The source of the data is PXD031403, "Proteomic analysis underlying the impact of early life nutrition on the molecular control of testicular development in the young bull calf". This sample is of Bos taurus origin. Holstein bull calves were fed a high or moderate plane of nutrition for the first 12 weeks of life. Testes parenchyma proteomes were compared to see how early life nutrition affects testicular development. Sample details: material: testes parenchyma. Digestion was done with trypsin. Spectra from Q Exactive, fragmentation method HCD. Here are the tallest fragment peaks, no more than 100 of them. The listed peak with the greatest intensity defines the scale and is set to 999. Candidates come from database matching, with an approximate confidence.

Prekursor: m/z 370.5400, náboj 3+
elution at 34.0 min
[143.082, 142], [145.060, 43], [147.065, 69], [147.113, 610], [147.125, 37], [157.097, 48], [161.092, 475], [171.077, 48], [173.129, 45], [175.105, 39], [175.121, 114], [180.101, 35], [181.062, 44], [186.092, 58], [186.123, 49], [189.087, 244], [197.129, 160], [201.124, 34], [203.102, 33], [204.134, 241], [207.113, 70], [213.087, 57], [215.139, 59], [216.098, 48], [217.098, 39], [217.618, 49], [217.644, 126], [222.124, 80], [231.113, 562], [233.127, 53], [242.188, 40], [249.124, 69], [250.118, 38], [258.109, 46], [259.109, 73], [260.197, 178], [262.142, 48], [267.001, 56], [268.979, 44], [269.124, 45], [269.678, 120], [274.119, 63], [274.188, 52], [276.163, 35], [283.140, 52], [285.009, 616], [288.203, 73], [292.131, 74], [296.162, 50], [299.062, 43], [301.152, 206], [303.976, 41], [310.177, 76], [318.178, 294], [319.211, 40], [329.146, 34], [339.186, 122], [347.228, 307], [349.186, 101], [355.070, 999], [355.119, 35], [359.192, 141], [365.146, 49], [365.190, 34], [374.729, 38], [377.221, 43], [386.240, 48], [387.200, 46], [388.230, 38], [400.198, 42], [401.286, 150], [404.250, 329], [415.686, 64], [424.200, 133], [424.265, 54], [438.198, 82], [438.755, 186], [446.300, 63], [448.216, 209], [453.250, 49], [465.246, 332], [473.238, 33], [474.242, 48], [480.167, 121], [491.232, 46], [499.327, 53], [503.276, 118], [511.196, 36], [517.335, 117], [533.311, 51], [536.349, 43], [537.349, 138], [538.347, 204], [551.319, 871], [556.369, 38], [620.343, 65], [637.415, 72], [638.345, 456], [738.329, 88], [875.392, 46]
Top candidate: SQEQVHLLR
Assignment confidence: 90%
Mods: none
Elemental formula: C47H80N16O15
Precursor error: -0.7 ppm
Bonds covered: 6 of 8
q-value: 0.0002
Organism: Bos taurus
Peak identities: 538.35 (y4), 438.76 (y7-H2O^2), 401.29 (y3), 269.68 (y4^2), 503.28 (y8-NH3^2), 175.12 (y1), 288.20 (y2), 637.42 (y5), 216.10 (b2), 319.21 (y5^2), 374.73 (y6-NH3^2)